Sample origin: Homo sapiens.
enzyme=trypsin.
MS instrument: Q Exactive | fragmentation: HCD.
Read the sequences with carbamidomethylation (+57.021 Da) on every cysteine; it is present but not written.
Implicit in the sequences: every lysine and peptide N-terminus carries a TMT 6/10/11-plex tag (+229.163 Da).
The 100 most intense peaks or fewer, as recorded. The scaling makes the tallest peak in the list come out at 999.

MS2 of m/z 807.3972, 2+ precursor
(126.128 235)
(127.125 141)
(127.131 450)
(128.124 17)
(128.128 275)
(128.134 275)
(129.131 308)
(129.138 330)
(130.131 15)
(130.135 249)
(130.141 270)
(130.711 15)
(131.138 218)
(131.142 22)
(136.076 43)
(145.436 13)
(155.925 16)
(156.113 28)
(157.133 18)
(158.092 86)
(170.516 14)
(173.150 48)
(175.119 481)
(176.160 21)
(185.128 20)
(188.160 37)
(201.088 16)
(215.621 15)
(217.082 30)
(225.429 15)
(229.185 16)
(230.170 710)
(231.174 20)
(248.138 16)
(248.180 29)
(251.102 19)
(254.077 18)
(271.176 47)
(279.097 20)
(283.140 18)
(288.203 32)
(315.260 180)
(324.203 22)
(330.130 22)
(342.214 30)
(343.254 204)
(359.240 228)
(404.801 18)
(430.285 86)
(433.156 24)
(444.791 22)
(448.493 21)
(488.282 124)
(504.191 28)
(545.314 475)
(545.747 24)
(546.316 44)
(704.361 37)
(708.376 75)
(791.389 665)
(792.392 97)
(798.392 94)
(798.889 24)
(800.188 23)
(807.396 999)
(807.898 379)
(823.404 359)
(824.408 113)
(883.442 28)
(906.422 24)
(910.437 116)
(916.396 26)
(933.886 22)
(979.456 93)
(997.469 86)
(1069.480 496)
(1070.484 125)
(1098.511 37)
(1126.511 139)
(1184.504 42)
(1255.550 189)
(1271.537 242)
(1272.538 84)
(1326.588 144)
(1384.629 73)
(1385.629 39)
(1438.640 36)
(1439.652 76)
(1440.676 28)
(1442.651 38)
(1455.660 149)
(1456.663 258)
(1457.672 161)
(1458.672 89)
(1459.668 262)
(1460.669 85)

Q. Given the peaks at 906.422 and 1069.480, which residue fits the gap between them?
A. For a gap of 163.058, the match is tyrosine (Y), with residue mass 163.063.

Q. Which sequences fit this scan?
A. LSDYDSSEEAIR - almost certain

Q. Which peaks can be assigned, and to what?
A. y1 = 175.119 | y2 = 288.203 | y3 = 359.240 | y4 = 488.282 | y6 = 704.361 | y7 = 791.389 | y8 = 906.422 | y9 = 1069.480 | y10 = 1184.504 | y11 = 1271.537 | b1 = 343.254 | b2 = 430.285 | b3 = 545.314 | b4 = 708.376 | b5 = 823.404 | b6 = 910.437 | b7 = 997.469 | b8 = 1126.511 | b9 = 1255.550 | b10 = 1326.588 | y1-NH3 = 158.092 | y2-NH3 = 271.176 | y3-NH3 = 342.214 | b7-H2O = 979.456 | a1 = 315.260 | a8 = 1098.511 | precursor-H2O++ = 798.392 | precursor++ = 807.396 | int AI-CO = 157.133 | int AI = 185.128 | int EA = 201.088 | int SE = 217.082 | int DY-CO = 251.102 | int DY = 279.097 | int EEA = 330.130 | int SSEE = 433.156 | Y immonium = 136.076 | intact tag = 230.170 | tag reporter = 126.128 | tag reporter = 127.125 | tag reporter = 127.131 | tag reporter = 128.124 | tag reporter = 128.128 | tag reporter = 128.134 | tag reporter = 129.131 | tag reporter = 129.138 | tag reporter = 130.131 | tag reporter = 130.135 | tag reporter = 130.141 | tag reporter = 131.138 | tag reporter = 131.142 | intact tag 13C = 231.174 | b3 13C = 546.316 | y7 13C = 792.392 | precursor-H2O++ 13C = 798.889 | precursor++ 13C = 807.898 | b5 13C = 824.408 | y9 13C = 1070.484 | y11 13C = 1272.538

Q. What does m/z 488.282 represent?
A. At m/z 488.282 the ion is y4, which denotes the last 4 residues (EAIR), charge 1+.

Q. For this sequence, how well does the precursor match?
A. We calculate m/z 807.3964, so the error is +0.9 ppm.

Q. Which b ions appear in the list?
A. b1, b2, b3, b4, b5, b6, b7, b8, b9 and b10.

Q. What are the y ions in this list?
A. y1, y2, y3, y4, y6, y7, y8, y9, y10 and y11.